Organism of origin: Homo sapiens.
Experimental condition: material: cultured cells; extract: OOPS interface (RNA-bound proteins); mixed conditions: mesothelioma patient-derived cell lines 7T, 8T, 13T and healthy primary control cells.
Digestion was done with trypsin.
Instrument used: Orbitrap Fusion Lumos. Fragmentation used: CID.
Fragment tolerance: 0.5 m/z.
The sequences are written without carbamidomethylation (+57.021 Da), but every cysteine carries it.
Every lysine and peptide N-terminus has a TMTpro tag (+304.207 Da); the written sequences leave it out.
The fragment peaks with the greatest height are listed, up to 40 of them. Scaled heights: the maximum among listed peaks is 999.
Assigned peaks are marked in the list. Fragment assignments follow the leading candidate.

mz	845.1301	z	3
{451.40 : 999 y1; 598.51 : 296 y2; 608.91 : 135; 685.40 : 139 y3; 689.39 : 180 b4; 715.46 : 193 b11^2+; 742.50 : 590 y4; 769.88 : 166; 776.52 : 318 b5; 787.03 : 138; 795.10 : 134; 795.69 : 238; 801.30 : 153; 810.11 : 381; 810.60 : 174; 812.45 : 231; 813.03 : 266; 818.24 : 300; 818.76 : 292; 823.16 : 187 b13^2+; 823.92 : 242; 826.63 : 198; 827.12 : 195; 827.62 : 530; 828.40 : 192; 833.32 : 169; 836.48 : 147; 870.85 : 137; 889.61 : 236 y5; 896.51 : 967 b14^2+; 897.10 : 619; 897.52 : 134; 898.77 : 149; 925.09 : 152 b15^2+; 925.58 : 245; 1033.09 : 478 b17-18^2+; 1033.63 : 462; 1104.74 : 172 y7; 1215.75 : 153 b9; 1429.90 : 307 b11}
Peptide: LGDVSPTQIDVSQFGSFK
Match probability: 99%
Other possibilities: none close
Chemical formula: C102[13C]14H183N23[15N]4O35 | Calculated mass: 2532.3721 Da | Share of listed intensity explained: 47% | Source protein: Microtubule-associated protein 1B (MAP1B, P46821) | Taxon: Homo sapiens | Stretches of unproven order: L1-V4, P6-I9, D10-V11, S12-Q13